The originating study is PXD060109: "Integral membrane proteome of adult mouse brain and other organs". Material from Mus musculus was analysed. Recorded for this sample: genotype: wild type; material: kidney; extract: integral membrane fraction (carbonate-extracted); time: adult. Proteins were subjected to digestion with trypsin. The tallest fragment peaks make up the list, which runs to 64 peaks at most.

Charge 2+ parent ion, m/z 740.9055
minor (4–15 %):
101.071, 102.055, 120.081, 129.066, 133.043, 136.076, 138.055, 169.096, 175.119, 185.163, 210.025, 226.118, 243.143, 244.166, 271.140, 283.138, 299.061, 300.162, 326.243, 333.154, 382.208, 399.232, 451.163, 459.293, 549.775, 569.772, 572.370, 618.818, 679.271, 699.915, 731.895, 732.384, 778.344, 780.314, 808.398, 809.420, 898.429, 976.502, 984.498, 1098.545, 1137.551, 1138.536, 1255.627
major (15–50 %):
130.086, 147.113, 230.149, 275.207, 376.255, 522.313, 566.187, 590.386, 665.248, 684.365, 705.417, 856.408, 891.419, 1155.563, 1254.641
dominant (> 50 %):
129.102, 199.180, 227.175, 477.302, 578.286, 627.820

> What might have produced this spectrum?
LLVGNKC[Trioxidation]DLTTKK
Estimated probability: 90%
Other candidates: nothing close

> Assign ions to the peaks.
y1 147.113; y2 275.207; y3 376.255; y4 477.302; y5 590.386; y6 705.417; y7 856.408; y8 984.498; y9 1098.545; y9^2+ 549.775; y10 1155.563; y10^2+ 578.286; y11 1254.641; y11^2+ 627.820; y12^2+ 684.365; b2 227.175; b3 326.243; b8 891.419; y1-H2O 129.102; y1-NH3 130.086; y4-H2O 459.293; y5-H2O 572.370; y10-H2O 1137.551; y10-NH3 1138.536; y10-NH3^2+ 569.772; y11-H2O^2+ 618.818; a2 199.180; prec-H2O^2+ 731.895; prec-NH3^2+ 732.384; internal-TK 230.149; internal-NK 243.143; internal-VGN 271.140; internal-VGNK 399.232; internal-GNKC[Trioxidation] 451.163

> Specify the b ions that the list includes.
b2, b3 and b8.

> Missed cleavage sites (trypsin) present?
Cleavage did not occur after K6 and K12; the total is 2.

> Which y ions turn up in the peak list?
y1, y2, y3, y4, y5, y6, y7, y8, y9, y10, y11 and y12.